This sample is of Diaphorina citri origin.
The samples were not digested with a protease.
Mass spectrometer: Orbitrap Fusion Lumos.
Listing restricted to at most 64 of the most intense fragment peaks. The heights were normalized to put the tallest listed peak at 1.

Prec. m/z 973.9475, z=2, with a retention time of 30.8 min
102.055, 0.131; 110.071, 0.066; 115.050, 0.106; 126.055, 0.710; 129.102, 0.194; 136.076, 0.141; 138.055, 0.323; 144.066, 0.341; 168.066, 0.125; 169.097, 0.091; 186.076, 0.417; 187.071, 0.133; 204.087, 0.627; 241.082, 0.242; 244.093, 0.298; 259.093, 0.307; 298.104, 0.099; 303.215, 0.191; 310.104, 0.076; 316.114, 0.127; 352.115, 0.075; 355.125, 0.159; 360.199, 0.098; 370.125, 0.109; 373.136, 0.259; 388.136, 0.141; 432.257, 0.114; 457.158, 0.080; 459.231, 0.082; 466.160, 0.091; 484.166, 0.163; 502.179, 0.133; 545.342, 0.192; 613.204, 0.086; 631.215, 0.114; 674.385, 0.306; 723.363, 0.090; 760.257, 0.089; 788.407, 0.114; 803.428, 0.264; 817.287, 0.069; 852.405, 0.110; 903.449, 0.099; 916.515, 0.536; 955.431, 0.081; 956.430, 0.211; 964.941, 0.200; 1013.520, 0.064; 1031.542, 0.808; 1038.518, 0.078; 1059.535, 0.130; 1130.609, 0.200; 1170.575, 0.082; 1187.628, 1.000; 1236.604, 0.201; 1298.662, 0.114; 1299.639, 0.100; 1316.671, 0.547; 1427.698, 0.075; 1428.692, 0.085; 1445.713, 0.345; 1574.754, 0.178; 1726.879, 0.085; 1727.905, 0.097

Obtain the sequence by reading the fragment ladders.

The neutral mass of the precursor (m/z 973.9475, 2+) is 1945.880 Da.

Stepping through the y ions from the C-terminus, beginning from water plus a proton (19.018):
y2 303.215: +284.197 = a gap, perhaps K + R
y3 432.257: +129.042 = E
y4 545.342: +113.085 = L/I
y5 674.385: +129.043 = E
y6 803.428: +129.043 = E
y7 916.515: +113.087 = L/I
y8 1031.542: +115.027 = D
y9 1130.609: +99.067 = V
y10 1187.628: +57.019 = G
y11 1316.671: +129.043 = E
y12 1445.713: +129.042 = E
y13 1574.754: +129.041 = E
From the final y ion to the whole peptide (MH+): 372.13 = a gap that this step does not resolve

b ladder, starting at 1.007 for a proton, read from the N-terminus:
b(n) 115.050: +114.043 = a mass that would fit N, or G + G
b(n) 244.093: +129.043 = E
b(n) 373.136: +129.043 = E
b(n) 502.179: +129.043 = E
b(n) 817.287: +315.108 = a gap, perhaps E + W

Result: [gap 114.043]EEEEEGVDLEELE[gap 284.197], incomplete where a mass is shown. Mass does not tell L from I, so L stands for either.

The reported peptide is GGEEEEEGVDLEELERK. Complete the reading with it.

GG accounts for the 114.043 gap (calc. 114.043).
RK accounts for the 284.197 gap (calc. 284.196).
Total: 1945.875 Da calculated, 1945.880 Da from the precursor.

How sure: near certain
Identified fragments:
1187.628	y10
1031.542	y8
1316.671	y11
916.515	y7
1445.713	y12
259.093	internal-EE
674.385	y5
244.093	b3
803.428	y6
373.136	b4
241.082	internal-EE-H2O
964.941	precursor-H2O(2+)
1130.609	y9
129.102	y1-H2O
545.342	y4
303.215	y2
1574.754	y13
484.166	b5-H2O
355.125	b4-H2O
388.136	internal-EEE
187.071	internal-GE
502.179	b5
102.055	imm E
316.114	internal-GEE
432.257	y3
1298.662	y11-H2O
852.405	y14(2+)
370.125	internal-EEE-H2O
115.050	b2
1299.639	y11-NH3
298.104	internal-GEE-H2O
723.363	y12(2+)
1428.692	y12-NH3
1427.698	y12-H2O
817.287	b8
1013.520	y8-H2O